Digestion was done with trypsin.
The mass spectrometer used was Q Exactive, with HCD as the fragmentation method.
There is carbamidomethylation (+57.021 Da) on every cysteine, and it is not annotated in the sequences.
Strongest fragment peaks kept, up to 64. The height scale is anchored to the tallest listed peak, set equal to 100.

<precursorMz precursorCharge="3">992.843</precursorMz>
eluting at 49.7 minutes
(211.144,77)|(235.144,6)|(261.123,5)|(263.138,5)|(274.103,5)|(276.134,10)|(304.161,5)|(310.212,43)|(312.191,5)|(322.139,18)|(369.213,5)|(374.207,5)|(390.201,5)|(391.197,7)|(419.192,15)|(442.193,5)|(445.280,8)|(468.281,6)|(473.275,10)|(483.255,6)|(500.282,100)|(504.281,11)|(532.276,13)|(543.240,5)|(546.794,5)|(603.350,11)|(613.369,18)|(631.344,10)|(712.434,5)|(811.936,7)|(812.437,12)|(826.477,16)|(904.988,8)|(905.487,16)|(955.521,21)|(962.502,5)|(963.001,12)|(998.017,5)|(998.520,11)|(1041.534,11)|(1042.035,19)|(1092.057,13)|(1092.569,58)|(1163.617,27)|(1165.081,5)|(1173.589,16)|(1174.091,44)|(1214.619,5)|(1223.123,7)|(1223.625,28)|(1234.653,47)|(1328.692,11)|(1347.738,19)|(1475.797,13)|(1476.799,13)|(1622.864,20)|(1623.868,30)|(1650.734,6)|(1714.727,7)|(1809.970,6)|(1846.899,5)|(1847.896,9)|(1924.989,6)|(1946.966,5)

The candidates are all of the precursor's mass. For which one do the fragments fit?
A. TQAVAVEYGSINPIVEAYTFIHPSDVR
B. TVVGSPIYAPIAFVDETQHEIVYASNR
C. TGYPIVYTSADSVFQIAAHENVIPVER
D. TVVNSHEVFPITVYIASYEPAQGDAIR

C, that is, TGYPIVYTSADSVFQIAAHENVIPVER. Matched b and y fragment ions: 0 for A, 0 for B, 25 for C and 1 for D.

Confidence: 99%
Peak identities: 304.161 is y2+, 500.282 is y4+, 613.369 is y5+, 712.434 is y6+, 826.477 is y7+, 955.521 is y8+, 1092.569 is y9+, 546.794 is y9++, 1163.617 is y10+, 1234.653 is y11+, 1347.738 is y12+, 1475.797 is y13+, 1622.864 is y14+, 811.936 is y14++, 904.988 is y16++, 962.502 is y17++, 998.017 is y18++, 1041.534 is y19++, 1092.057 is y20++, 1173.589 is y21++, 1223.123 is y22++, 322.139 is b3+, 419.192 is b4+, 532.276 is b5+, 631.344 is b6+, 483.255 is y4-NH3+, 1165.081 is y21-NH3++, 1214.619 is y22-NH3++, 391.197 is a4+, 504.281 is a5+, 603.350 is a6+, 211.144 is int. PI, 235.144 is int. VY-CO, 261.123 is int. YP, 263.138 is int. VY, 274.103 is int. SAD, 276.134 is int. FQ, 310.212 is int. PIV, 374.207 is int. YPI, 473.275 is int. YPIV, 812.437 is y14++ M+1, 905.487 is y16++ M+1, 998.520 is y18++ M+1, 1042.035 is y19++ M+1, 1174.091 is y21++ M+1, 1476.799 is y13+ M+1, 1623.868 is y14+ M+1